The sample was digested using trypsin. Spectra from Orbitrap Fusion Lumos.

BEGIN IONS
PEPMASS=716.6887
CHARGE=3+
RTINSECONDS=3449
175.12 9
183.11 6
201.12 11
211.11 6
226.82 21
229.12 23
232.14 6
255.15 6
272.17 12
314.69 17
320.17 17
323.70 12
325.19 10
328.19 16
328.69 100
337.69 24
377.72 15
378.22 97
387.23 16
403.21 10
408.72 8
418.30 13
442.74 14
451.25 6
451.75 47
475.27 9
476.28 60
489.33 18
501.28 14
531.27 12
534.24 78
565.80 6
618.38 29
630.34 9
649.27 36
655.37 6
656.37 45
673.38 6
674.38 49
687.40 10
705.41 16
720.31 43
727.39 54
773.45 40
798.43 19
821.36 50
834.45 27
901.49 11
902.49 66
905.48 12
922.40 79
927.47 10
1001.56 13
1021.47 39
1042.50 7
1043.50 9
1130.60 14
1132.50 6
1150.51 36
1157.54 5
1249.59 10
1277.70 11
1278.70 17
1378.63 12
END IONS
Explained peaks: 175.12 is y1+ | 272.17 is y2+ | 403.21 is y3+ | 531.27 is y4+ | 630.34 is y5+ | 727.39 is y6+ | 798.43 is y7+ | 927.47 is y8+ | 1042.50 is y9+ | 418.30 is b1+ | 489.33 is b2+ | 618.38 is b3+ | 705.41 is b4+ | 834.45 is b5+ | 905.48 is b6+ | 255.15 is y2-NH3+ | 821.36 is y15-H2O++ | 687.40 is b4-H2O+ | 325.19 is internal-PVQ | 1043.50 is y9+ M+1
Plausible peptides:
- (tmtpro)-LAESEASNDQ(deam)APVQMPR | 0.98
Molecular formula: C83[13C]7H147N23[15N]2O33S; Precursor mass error: -2.2 ppm; Explained intensity: 23%; Bonds covered: 15 of 16; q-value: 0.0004; Stretches of unproven order: S7-N8